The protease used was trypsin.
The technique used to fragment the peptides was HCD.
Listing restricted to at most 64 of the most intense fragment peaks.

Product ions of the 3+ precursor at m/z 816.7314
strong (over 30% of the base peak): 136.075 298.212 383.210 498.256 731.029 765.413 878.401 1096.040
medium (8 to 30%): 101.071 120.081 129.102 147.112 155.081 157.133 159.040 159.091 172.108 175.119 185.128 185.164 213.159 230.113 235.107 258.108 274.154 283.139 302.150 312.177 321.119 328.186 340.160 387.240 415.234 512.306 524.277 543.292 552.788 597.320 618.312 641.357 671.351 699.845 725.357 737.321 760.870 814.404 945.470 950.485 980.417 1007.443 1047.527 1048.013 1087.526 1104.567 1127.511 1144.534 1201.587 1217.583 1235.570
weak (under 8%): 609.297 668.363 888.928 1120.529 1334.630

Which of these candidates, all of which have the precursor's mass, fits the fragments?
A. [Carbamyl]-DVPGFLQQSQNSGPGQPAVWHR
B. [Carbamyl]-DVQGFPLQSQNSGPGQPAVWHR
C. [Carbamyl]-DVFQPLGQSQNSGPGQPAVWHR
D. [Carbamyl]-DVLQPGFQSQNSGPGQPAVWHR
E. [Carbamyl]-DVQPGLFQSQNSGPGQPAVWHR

A, sequence [Carbamyl]-DVPGFLQQSQNSGPGQPAVWHR. Match counts for b and y ions: 17 for A, 15 for B, 15 for C, 15 for D and 15 for E.

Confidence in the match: near certain, 99%
Identified fragments: 175.119 y1+ +R | 312.177 y2+ +H | 498.256 y3+ +W | 597.320 y4+ +V | 668.363 y5+ +A | 765.413 y6+ +P | 383.210 y6++ | 950.485 y8+ +GQ | 524.277 y9++ +P | 1104.567 y10+ +G | 552.788 y10++ | 760.870 y14++ | 888.928 y16++ +QQ | 945.470 y17++ +L | 1096.040 y20++ +PGF | 731.029 y20+++ | 159.040 b1+ +[Carbamyl]-D | 258.108 b2+ +V | 230.113 a2+ | 155.081 int. PG | 283.139 int. PGQ | 302.150 int. PGF | 340.160 int. GPGQ | 415.234 int. PGFL | 543.292 int. PGFLQ | 671.351 int. PGFLQQ | 101.071 imm. Q | 120.081 imm. F | 159.091 imm. W